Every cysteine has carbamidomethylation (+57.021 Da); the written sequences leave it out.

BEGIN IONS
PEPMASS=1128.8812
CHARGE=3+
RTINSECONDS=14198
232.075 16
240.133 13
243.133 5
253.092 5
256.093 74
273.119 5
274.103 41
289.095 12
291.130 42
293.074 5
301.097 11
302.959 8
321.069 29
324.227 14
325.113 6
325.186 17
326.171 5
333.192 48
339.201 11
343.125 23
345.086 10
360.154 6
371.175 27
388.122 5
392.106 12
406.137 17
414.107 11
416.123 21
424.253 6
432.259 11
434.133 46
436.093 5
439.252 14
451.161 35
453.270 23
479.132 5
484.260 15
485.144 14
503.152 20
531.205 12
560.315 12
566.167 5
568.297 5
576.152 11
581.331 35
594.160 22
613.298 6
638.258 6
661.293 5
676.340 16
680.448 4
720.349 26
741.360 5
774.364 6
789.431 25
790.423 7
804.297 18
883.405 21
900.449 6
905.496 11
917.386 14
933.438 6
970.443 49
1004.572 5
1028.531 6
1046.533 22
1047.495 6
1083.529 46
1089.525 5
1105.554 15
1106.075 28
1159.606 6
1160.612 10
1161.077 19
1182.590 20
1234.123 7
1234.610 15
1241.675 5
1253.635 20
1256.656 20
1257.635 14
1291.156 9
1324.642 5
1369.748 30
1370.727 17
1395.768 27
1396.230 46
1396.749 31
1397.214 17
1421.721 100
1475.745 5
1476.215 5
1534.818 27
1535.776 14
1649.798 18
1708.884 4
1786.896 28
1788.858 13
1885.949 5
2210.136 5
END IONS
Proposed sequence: DSACCPLLEQPNIVHDLPAAVLSYCQVWK picked at isotope +1 (uncertain, 55%); alternatively DSACCPLLEQ[+0.9840]PNIVHDLPAAVLSYCQVWK (outside chance, 20%); alternatively DSACCPLLEQPN[+0.9840]IVHDLPAAVLSYCQVWK (outside chance, 10%)
From protein: Proteasome assembly chaperone 1 (PSMG1, O95456) | Taxon: Homo sapiens | Observed mass: 3383.622 Da (M+1 peak)
Fragment annotation (first sequence): 1421.721 [y12+], 256.093 [b3-H2O+], 970.443 [y7+], 333.192 [y2+], 434.133 [b4+], 1083.529 [y8+], 274.103 [b3+], 581.331 [internal PLLEQ], 321.069 [internal CC], 1786.896 [y15+], 1534.818 [y13+], 371.175 [internal CPL], 720.349 [y5+], 453.270 [internal PLLE], 594.160 [b5+], 883.405 [y6+], 416.123 [b4-H2O+], 1253.635 [y10+], 1182.590 [y9+], 1161.077 [y20-NH3++], 804.297 [b7+], 406.137 [a4+], 325.186 [internal PNI], 232.075 [internal AC], 676.340 [internal PNIVHD], 484.260 [internal CPLL], 324.227 [internal PLL], 917.386 [b8+], 240.133 [internal PAA], 392.106 [internal ACC], 560.315 [y4+], 289.095 [internal CQ], 531.205 [internal CCPL], 339.201 [internal PAAV], 432.259 [y3+], 576.152 [b5-H2O+], 1160.612 [y20-H2O++], 1234.123 [y21++], 424.253 [internal PNIV], 243.133 [internal LE], 326.171 [internal DLP], 566.167 [a5+], 1885.949 [y16+], 293.074 [internal CC-CO], 253.092 [internal HD], 1475.745 [y25++], 2210.136 [y19+]

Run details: Source organism: Homo sapiens. Experimental condition: material: cell line; strain: JHOS4. Proteolysis: trypsin. Note that fragmentation was by HCD.